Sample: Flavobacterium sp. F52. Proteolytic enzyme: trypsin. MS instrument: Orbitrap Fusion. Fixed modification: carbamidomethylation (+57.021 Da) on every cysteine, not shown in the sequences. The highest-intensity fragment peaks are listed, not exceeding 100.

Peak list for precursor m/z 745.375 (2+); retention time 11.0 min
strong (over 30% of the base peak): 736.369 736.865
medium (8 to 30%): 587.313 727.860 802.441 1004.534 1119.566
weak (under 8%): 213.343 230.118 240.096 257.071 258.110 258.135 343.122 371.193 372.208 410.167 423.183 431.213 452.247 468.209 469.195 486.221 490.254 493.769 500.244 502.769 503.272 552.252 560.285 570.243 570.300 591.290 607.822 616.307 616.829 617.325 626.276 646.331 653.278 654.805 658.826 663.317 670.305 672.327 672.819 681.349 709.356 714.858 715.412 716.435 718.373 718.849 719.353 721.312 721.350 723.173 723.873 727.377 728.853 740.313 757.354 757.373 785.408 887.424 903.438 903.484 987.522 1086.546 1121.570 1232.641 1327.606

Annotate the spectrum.
y5 490.254, y6 +P 587.313, y7 +K 715.412, y8 +S 802.441, y9 +T 903.484, y9^2 452.247, y10 +T 1004.534, y10^2 502.769, y11 +D 1119.566, y11^2 560.285, y12 +I 1232.641, y12^2 616.829, y13^2 +E 681.349, b2 +QE 258.110, b3 +I 371.193, b4 +D 486.221, b8 903.438, b13^2 672.327, y8-NH3 785.408, y10-NH3 987.522, y10-H2O^2 493.769, y12-H2O^2 607.822, b2-H2O 240.096, b4-H2O 468.209, b4-NH3 469.195, b5-NH3 570.243, b6-H2O 670.305, b13-H2O^2 663.317, parent-H2O^2 736.369, parent-NH3^2 736.865, internal IDTT 431.213, y12^2 M+1 617.325

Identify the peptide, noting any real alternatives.
QEIDTTSKPTGNAK (confidence 99%)

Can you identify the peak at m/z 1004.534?
The peak at m/z 1004.534 belongs to y10, i.e. the last 10 residues (TTSKPTGNAK), charge 1+.

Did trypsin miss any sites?
No site was missed.

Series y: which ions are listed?
y5, y6, y7, y8, y9, y10, y11, y12 and y13.

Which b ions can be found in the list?
b2, b3, b4, b8 and b13.